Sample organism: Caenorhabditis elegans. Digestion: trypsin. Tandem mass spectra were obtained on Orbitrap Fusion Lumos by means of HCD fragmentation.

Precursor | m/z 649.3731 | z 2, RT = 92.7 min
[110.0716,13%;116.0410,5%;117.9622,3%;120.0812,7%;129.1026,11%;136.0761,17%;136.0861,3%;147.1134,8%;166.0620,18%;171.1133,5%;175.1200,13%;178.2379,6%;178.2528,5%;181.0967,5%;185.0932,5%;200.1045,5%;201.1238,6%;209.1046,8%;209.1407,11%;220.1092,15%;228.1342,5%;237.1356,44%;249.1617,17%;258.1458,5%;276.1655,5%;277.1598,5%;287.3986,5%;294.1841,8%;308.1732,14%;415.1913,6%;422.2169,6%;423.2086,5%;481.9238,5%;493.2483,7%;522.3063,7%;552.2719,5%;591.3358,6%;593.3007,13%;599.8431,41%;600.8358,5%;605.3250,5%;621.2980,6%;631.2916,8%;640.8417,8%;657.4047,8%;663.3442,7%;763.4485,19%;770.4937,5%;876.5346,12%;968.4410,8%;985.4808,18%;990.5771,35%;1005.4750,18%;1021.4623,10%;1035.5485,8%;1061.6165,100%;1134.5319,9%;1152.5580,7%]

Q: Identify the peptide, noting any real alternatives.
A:
#1 VHANLQIYAIR (prob. 99%)

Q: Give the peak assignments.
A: {"110.0716": "immonium H", "136.0761": "immonium Y", "175.1200": "y_1", "209.1046": "internal-HA", "209.1407": "a_2", "228.1342": "internal-NL", "237.1356": "b_2", "308.1732": "b_3", "422.2169": "b_4", "522.3063": "y_4", "599.8431": "y_10²⁺", "763.4485": "y_6", "876.5346": "y_7", "990.5771": "y_8", "1061.6165": "y_9"}

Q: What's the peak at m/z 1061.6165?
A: That's y_9 at m/z 1061.6165, in other words the last 9 residues (ANLQIYAIR), charge 1+.